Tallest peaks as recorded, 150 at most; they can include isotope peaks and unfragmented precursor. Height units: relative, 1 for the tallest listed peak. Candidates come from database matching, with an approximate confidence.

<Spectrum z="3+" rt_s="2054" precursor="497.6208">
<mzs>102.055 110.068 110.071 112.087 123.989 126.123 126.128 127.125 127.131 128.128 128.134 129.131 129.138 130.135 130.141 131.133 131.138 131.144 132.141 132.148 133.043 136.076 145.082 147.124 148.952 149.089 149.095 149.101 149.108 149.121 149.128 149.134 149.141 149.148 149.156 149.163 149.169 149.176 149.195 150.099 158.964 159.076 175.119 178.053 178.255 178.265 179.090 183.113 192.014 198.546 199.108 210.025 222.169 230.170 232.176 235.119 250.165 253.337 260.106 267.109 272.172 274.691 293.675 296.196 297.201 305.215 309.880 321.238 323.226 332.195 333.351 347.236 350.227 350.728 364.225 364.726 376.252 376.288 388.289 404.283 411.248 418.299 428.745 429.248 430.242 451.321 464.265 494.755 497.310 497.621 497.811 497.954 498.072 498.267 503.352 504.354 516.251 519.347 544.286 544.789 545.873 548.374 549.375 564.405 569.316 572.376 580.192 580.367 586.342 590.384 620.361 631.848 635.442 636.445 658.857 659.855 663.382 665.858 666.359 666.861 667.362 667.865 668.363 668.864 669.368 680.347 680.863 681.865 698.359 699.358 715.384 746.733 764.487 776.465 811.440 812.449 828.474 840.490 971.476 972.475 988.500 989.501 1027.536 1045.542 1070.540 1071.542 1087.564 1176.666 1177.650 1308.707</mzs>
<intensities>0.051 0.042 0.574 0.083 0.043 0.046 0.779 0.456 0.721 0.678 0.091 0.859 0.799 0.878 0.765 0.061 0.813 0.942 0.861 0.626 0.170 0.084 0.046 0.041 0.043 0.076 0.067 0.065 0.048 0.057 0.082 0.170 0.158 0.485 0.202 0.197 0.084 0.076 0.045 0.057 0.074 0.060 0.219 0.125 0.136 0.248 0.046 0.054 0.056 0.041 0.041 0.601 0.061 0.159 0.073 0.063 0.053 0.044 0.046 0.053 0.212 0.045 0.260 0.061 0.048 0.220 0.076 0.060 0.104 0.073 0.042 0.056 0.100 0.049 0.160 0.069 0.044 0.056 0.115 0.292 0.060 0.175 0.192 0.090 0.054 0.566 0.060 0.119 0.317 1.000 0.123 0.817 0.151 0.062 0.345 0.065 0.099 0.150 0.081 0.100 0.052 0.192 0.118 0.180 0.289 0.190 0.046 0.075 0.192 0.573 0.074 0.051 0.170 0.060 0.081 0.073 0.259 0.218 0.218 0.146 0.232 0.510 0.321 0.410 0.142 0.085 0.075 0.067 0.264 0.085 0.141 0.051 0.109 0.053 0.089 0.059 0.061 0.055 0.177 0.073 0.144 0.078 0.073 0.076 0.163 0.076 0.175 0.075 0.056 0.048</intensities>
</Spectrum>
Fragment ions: 175.119 = y1+ | 272.172 = y2+ | 586.342 = y5+ | 293.675 = y5++ | 715.384 = y6+ | 828.474 = y7+ | 988.500 = y8+ | 494.755 = y8++ | 1087.564 = y9+ | 544.286 = y9++ | 404.283 = b1+ | 503.352 = b2+ | 663.382 = b3+ | 776.465 = b4+ | 411.248 = y3-NH3+ | 569.316 = y5-NH3+ | 698.359 = y6-NH3+ | 811.440 = y7-NH3+ | 971.476 = y8-NH3+ | 1070.540 = y9-NH3+ | 376.288 = a1+ | 497.621 = precursor+++ | 102.055 = imm E | 112.087 = imm R-NH3 | 133.043 = imm C(cam) | 305.215 = whole tag | 126.123 = reporter | 126.128 = reporter | 127.125 = reporter | 127.131 = reporter | 128.128 = reporter | 128.134 = reporter | 129.131 = reporter | 129.138 = reporter | 130.135 = reporter | 130.141 = reporter | 131.133 = reporter | 131.138 = reporter | 131.144 = reporter | 132.141 = reporter | 132.148 = reporter | 497.954 = precursor+++ 13C | 504.354 = b2+ 13C | 544.789 = y9++ 13C | 699.358 = y6-NH3+ 13C | 812.449 = y7-NH3+ 13C | 972.475 = y8-NH3+ 13C | 989.501 = y8+ 13C | 1071.542 = y9-NH3+ 13C
Candidates:
#1 (tmtpro)-VVC(cam)LESARPR [99%]
Precursor error: +3.1 ppm
Share of listed intensity explained: 55%
Bonds covered: 7 of 9
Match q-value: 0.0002
Taxon: Mus musculus
Observed mass: 1489.841 Da

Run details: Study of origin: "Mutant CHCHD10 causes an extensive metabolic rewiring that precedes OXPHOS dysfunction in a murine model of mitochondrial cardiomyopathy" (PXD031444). The biological source of the sample is Mus musculus. Protease for the digest: trypsin. Tandem mass spectra were obtained on Orbitrap Fusion Lumos by means of HCD fragmentation.